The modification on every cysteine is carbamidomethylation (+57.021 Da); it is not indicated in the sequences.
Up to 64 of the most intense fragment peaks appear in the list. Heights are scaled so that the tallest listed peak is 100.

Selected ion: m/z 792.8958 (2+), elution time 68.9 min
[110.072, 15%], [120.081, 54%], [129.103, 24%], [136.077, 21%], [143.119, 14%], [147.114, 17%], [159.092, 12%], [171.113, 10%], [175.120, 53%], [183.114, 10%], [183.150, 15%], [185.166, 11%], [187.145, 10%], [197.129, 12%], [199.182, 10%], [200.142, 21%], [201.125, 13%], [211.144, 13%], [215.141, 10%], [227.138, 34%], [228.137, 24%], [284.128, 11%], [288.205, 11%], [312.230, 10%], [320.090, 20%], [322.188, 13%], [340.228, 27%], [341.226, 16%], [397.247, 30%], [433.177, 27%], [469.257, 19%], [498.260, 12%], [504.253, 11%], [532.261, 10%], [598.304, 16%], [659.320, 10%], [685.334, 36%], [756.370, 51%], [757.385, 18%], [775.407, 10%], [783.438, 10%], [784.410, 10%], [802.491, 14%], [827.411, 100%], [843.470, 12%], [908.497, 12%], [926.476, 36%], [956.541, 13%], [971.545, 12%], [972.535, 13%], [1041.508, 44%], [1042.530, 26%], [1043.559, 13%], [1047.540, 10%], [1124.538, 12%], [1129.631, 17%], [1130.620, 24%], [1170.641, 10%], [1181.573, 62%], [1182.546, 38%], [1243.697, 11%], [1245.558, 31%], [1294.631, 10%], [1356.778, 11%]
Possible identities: {"[+27.9949]-VVIGM[+15.9949]DVAASEFFR": "fairly high, 90%"}
PTMs: formylation on the N-terminus and oxidation on M5
Elemental formula: C71H109N17O22S
Calculated mass: 1583.7654 Da
Precursor error: +7.4 ppm
Backbone bonds with an ion: 12 of 13
Protein: Alpha-enolase (ENO1, P06733)
Residues: 240-253
Taxon: Homo sapiens
Precursor neutral mass: 1583.777 Da
Ions assigned:
[110.072, 15%] ?, [120.081, 54%] immonium F, [129.103, 24%] ?, [136.077, 21%] ?, [143.119, 14%] internal IG-CO, [147.114, 17%] ?, [159.092, 12%] ?, [171.113, 10%] internal IG, [175.120, 53%] y1, [183.114, 10%] ?, [183.150, 15%] ?, [185.166, 11%] ?, [187.145, 10%] ?, [197.129, 12%] ?, [199.182, 10%] ?, [200.142, 21%] ?, [201.125, 13%] ?, [211.144, 13%] ?, [215.141, 10%] ?, [227.138, 34%] b2, [228.137, 24%] ?, [284.128, 11%] ?, [288.205, 11%] ?, [312.230, 10%] a3, [320.090, 20%] internal GM[+15.9949]D, [322.188, 13%] y2, [340.228, 27%] b3, [341.226, 16%] ?, [397.247, 30%] b4, [433.177, 27%] internal IGM[+15.9949]D, [469.257, 19%] y3, [498.260, 12%] ?, [504.253, 11%] ?, [532.261, 10%] ?, [598.304, 16%] y4, [659.320, 10%] ?, [685.334, 36%] y5, [756.370, 51%] y6, [757.385, 18%] ?, [775.407, 10%] ?, [783.438, 10%] ?, [784.410, 10%] ?, [802.491, 14%] ?, [827.411, 100%] y7, [843.470, 12%] ?, [908.497, 12%] ?, [926.476, 36%] y8, [956.541, 13%] ?, [971.545, 12%] ?, [972.535, 13%] ?, [1041.508, 44%] y9, [1042.530, 26%] ?, [1043.559, 13%] ?, [1047.540, 10%] ?, [1124.538, 12%] y10-CH4SO, [1129.631, 17%] ?, [1130.620, 24%] ?, [1170.641, 10%] ?, [1181.573, 62%] ?, [1182.546, 38%] ?, [1243.697, 11%] ?, [1245.558, 31%] y11, [1294.631, 10%] ?, [1356.778, 11%] ?

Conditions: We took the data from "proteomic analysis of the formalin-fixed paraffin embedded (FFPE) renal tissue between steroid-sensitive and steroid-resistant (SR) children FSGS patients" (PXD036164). The sample originates from Homo sapiens. Sample conditions: material: kidney biopsy, formalin-fixed paraffin-embedded; clinical group: focal segmental glomerulosclerosis (children). The digesting enzyme was trypsin. The fragmentation method was HCD, and the measurements were made on Q Exactive HF.